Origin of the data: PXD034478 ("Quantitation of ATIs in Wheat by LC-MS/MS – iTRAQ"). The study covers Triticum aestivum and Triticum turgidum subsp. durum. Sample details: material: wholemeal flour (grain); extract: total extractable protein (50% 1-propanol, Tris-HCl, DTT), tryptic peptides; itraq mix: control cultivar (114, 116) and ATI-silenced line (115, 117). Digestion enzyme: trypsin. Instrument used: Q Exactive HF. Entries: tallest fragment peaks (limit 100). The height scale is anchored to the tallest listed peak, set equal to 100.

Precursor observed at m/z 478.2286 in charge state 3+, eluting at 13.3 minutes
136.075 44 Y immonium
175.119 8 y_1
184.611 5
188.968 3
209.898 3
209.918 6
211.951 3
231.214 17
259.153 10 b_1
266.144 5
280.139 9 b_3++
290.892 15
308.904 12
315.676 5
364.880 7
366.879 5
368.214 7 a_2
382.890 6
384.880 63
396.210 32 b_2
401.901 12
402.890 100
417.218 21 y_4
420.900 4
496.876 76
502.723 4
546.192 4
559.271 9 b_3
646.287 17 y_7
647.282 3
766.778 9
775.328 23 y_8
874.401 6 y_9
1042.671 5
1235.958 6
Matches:
1. (+144.10)-NHYVEGGDAGNR	confident, 99%
PTMs: an iTRAQ 4-plex tag on the N-terminus
Chemical formula: C56[13C]3H89N20[15N]O21
Theoretical neutral mass: 1431.6613 Da
Matched intensity: 33%
Bonds covered: 7 of 11
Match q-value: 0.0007